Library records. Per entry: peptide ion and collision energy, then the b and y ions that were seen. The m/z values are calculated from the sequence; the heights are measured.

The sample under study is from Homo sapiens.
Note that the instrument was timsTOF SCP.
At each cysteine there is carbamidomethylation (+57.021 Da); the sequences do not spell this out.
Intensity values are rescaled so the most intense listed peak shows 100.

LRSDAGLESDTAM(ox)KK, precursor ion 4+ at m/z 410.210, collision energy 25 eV
270.192 47 b2
297.668 58 y5²⁺
357.224 67 b3
398.697 50 y7²⁺
422.243 68 y3
463.218 96 y8²⁺
472.251 100 b4
493.280 31 y4
543.289 58 b5
594.328 30 y5
600.310 75 b6
709.355 22 y6
713.394 44 b7
796.387 49 y7
925.430 21 y8

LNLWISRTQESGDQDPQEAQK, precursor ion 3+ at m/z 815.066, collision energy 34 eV
275.171 78 y2
341.218 86 b3
346.208 92 y3
492.785 68 b8²⁺
527.298 9 b4
621.336 81 b10²⁺
640.382 60 b5
700.362 99 y6
730.318 84 y13²⁺
750.876 100 b13²⁺
815.389 64 y7
872.418 15 b15²⁺
902.409 87 y16²⁺
943.448 51 y8
958.951 15 y17²⁺
1058.475 19 y9
1108.533 89 y19²⁺

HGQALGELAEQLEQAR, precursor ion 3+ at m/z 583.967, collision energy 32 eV
372.704 95 y6²⁺
374.215 78 y3
394.183 44 b4
439.230 56 b9²⁺
503.257 48 y4
507.267 44 b5
564.289 70 b6
616.341 78 y5
693.331 100 b7
744.400 14 y6
806.416 39 b8
873.442 97 y7
877.453 24 b9
944.480 48 y8
1006.495 44 b10

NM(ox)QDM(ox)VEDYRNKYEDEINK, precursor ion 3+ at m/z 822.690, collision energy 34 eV
262.086 70 b2
374.240 100 y3
390.144 91 b3
503.282 66 y4
505.171 43 b4
652.207 53 b5
736.362 70 y11²⁺
751.275 77 b6
858.397 80 y13²⁺
910.415 42 y7
981.449 55 y15²⁺
982.393 59 b15²⁺
1038.963 94 y16²⁺
1102.992 64 y17²⁺

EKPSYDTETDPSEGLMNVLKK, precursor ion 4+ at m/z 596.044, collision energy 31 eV
601.403 51 y5
608.342 82 y11²⁺
665.855 100 y12²⁺
732.444 55 y6
821.368 41 b7
902.549 80 y8
950.410 52 b8
1118.624 8 y10

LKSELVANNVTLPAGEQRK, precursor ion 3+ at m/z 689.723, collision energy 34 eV
242.186 19 b2
303.214 20 y2
329.218 22 b3
393.217 57 y7²⁺
428.250 24 b8²⁺
431.272 12 y3
449.759 26 y8²⁺
458.261 21 b4
485.272 26 b9²⁺
500.283 21 y9²⁺
534.806 22 b10²⁺
549.817 26 y10²⁺
560.315 14 y4
571.345 19 b5
585.330 46 b11²⁺
606.838 12 y11²⁺
617.337 24 y5
641.872 30 b12²⁺
663.860 27 y12²⁺
670.413 14 b6
688.374 28 y6
690.398 15 b13²⁺
699.378 18 y13²⁺
741.451 12 b7
748.913 24 y14²⁺
785.426 100 y7
805.455 19 y15²⁺
855.493 12 b8
869.976 26 y16²⁺
898.510 14 y8
913.492 28 y17²⁺
969.536 11 b9
999.558 7 y9
1068.605 16 b10
1098.627 15 y10
1169.652 8 b11

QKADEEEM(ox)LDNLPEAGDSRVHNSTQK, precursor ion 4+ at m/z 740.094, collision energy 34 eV
328.198 60 b3
376.219 58 y3
443.225 24 b4
463.251 50 y4
489.198 100 b8²⁺
528.781 60 y9²⁺
614.805 59 y11²⁺
650.324 51 y12²⁺
660.275 36 b11²⁺
714.845 47 y13²⁺
763.371 48 y14²⁺
813.421 48 y7
819.913 43 y15²⁺
830.353 31 b7
876.935 50 y16²⁺
934.448 46 y17²⁺
977.388 31 b8

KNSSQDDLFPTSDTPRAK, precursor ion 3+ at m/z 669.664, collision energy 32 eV
286.679 58 y5²⁺
471.304 49 y4
486.759 100 y9²⁺
545.268 50 b5
560.293 75 y10²⁺
572.352 37 y5
660.295 46 b6
687.378 5 y6
768.844 71 b14²⁺
774.410 45 y7
775.322 40 b7
839.408 23 y15²⁺
875.458 22 y8
888.406 46 b8
972.511 12 y9

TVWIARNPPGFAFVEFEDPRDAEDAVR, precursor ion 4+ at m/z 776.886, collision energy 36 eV
387.203 51 b3
460.251 51 y4
500.287 21 b4
514.760 100 y9²⁺
546.801 58 b10²⁺
572.273 54 y10²⁺
589.294 39 y5
660.331 30 y6
710.329 57 y12²⁺
727.425 58 b6
729.388 14 b13²⁺
774.850 71 y13²⁺
775.358 61 y7
824.384 69 y14²⁺
841.468 87 b7
897.918 36 y15²⁺
933.437 52 y16²⁺
1028.512 51 y9
1084.008 36 y19²⁺

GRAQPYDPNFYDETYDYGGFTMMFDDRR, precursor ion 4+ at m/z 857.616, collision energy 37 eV
331.220 65 y2
354.675 51 y5²⁺
394.688 69 b7²⁺
413.226 100 b4
443.214 48 b8²⁺
446.247 3 y3
485.715 32 y7²⁺
500.236 83 b9²⁺
510.278 21 b5
573.770 31 b10²⁺
638.284 39 y10²⁺
655.302 54 b11²⁺
666.795 54 y11²⁺
673.342 15 b6
712.815 31 b12²⁺
748.326 47 y12²⁺
777.336 49 b13²⁺
788.369 94 b7
805.840 54 y13²⁺
827.860 49 b14²⁺
839.383 7 y6
885.421 25 b8
887.372 48 y14²⁺
909.392 50 b15²⁺
937.895 30 y15²⁺
999.464 28 b9
1002.417 31 y16²⁺
1059.930 32 y17²⁺
1141.462 24 y18²⁺
1146.533 34 b10
1214.996 24 y19²⁺
1309.596 22 b11

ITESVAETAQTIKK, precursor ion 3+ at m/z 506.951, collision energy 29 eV
275.208 24 y2
395.245 100 y7²⁺
431.214 63 b4
489.340 30 y4
495.285 59 y9²⁺
530.282 32 b5
544.819 81 y10²⁺
588.335 32 y11²⁺
617.398 85 y5
652.856 77 y12²⁺
688.435 59 y6
703.380 73 y13²⁺
789.483 59 y7
918.525 80 y8
989.563 44 y9
1088.631 33 y10
1175.663 59 y11

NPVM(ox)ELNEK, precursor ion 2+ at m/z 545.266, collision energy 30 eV
276.155 34 y2
311.171 64 b3
390.198 93 y3
458.207 61 b4
503.282 99 y4
587.249 96 b5
632.325 100 y5
700.333 21 b6
779.360 99 y6
878.429 68 y7
943.419 26 b8
975.482 34 y8